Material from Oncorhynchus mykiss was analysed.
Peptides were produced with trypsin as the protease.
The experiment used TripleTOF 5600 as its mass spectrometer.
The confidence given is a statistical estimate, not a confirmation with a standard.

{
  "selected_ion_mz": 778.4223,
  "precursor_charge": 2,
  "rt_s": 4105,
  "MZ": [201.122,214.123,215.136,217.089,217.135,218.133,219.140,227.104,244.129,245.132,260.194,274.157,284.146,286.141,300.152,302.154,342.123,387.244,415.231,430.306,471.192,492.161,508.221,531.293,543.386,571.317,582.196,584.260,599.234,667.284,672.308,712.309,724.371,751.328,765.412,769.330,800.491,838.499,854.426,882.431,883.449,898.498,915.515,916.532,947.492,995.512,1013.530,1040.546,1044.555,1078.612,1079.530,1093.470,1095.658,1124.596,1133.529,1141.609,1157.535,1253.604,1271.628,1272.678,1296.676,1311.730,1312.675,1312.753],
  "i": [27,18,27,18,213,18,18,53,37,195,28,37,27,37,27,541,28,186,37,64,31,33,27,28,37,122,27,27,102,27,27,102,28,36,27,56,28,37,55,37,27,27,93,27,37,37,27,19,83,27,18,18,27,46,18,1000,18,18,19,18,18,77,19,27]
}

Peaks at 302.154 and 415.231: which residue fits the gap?
It works out to 113.077, which fits leucine or isoleucine (L/I) (residue mass 113.084).

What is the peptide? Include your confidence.
1) IMGIPEDEQIGLLK	99%

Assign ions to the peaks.
- y2, 260.194
- y4, 430.306
- y5, 543.386
- y7, 800.491
- y8, 915.515
- y9, 1044.555
- y10, 1141.609
- y10^2, 571.317
- y12, 1311.730
- b2, 245.132
- b3, 302.154
- b4, 415.231
- b12, 1296.676
- y8-NH3, 898.498
- y10-NH3, 1124.596
- b3-H2O, 284.146
- a2, 217.135
- a3, 274.157
- a4, 387.244
- int(PE), 227.104
- int(PEDEQ), 599.234